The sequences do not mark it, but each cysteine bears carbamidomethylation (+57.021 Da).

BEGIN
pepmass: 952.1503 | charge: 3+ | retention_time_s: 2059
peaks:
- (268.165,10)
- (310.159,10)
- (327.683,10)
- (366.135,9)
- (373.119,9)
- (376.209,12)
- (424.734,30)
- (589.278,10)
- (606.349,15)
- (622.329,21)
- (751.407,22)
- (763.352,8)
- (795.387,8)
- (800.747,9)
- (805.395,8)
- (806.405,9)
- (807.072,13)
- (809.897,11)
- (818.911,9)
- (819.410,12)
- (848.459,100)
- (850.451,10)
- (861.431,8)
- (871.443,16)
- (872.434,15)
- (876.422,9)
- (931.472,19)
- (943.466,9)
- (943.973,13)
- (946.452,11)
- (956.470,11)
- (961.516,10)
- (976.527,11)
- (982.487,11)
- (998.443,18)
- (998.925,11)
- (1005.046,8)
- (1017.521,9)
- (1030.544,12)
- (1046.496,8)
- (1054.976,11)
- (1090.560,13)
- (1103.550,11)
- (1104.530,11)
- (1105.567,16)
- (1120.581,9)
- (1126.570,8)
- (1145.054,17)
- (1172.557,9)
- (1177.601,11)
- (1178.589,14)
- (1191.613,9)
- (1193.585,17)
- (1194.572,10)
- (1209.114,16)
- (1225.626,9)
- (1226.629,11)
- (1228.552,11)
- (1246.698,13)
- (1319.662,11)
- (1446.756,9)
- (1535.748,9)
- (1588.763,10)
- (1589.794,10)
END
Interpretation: VSNHALPELTALCETLEQPPPPGLDR (confidence 99%)
Modifications: only the fixed ones
Monoisotopic mass: 2853.4331 Da
Bond coverage: 13 of 25
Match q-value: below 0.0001
Neutral mass: 2853.429 Da
Residues the ladder does not order: V1-H4, A5-L6, P7-L9, T10-A11, C13-E14, P21-G23, L24-R26
Assigned peaks: internal-PGL (268.17) | y6^2 (327.68) | y7^2 (376.21) | y8^2 (424.73) | b6 (622.33) | y7 (751.41) | b15-H2O^2 (809.90) | b15^2 (818.91) | b15^2 13C (819.41) | y8 (848.46) | y15^2 (861.43) | b17-NH3^2 (931.47) | b9 (961.52) | y9 (976.53) | y10 (1105.57) | y22^2 (1209.11) | b23^2 (1226.63) | b12 (1246.70) | b14 (1535.75)

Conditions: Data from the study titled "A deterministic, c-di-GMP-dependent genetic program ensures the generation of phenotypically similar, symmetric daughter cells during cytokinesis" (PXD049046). Source species: Myxococcus xanthus. Sample details: material: cells; treatment: biotin 100 µM and cephalexin 35 µg/ml; time: 4 h; medium: 1% CTT liquid medium; extract: streptavidin enrichment of biotinylated proteins, on-bead tryptic digest. The peptides result from digestion with trypsin. Measured on Orbitrap Exploris 480 (HCD).